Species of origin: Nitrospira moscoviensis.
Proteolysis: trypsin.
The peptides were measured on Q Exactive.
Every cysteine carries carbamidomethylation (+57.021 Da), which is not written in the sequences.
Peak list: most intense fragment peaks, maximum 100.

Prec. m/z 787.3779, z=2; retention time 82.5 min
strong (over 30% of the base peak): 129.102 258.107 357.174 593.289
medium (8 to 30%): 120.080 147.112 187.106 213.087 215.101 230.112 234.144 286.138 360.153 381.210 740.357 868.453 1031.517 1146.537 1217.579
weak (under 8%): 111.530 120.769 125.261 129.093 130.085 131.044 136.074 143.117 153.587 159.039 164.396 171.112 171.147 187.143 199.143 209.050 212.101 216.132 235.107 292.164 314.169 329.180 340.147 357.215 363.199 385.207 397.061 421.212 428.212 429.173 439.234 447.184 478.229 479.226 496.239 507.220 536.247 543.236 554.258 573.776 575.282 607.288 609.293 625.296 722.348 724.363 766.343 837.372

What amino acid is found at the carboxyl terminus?
K = lysine.

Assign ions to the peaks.
y1: 147.11
y2: 234.14
y3: 381.21
y4: 496.24
y5: 593.29
y6: 740.36
y7: 868.45
y8: 1031.52
y9: 1146.54
y9 2+: 573.78
y10: 1217.58
y10 2+: 609.29
b1: 159.04
b2: 258.11
b3: 357.17
b4: 428.21
b5: 543.24
y1-H2O: 129.10
y1-NH3: 130.09
y2-H2O: 216.13
y3-H2O: 363.20
y4-H2O: 478.23
y5-H2O: 575.28
y6-H2O: 722.35
a1: 131.04
a2: 230.11
a3: 329.18
int. VA-CO: 143.12
int. VA: 171.11
int. VV-CO: 171.15
int. VV: 199.14
int. PD: 213.09
int. FS: 235.11
int. VAD: 286.14
int. YK: 292.16
int. FPD: 360.15
int. VVAD: 385.21
int. YKF: 439.23
int. PDFS: 447.18
int. FPDF: 507.22
int. DYKF: 554.26
imm(F): 120.08
imm(Y): 136.07

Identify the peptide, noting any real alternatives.
(carb)-DVVADYKFPDFSK, probability 0.90

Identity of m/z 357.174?
Peak at m/z 357.174, assigned b3: the first 3 residues (DVV), charge 1+.

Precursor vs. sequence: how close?
The m/z calculates to 787.3803, so the error is -3.0 ppm.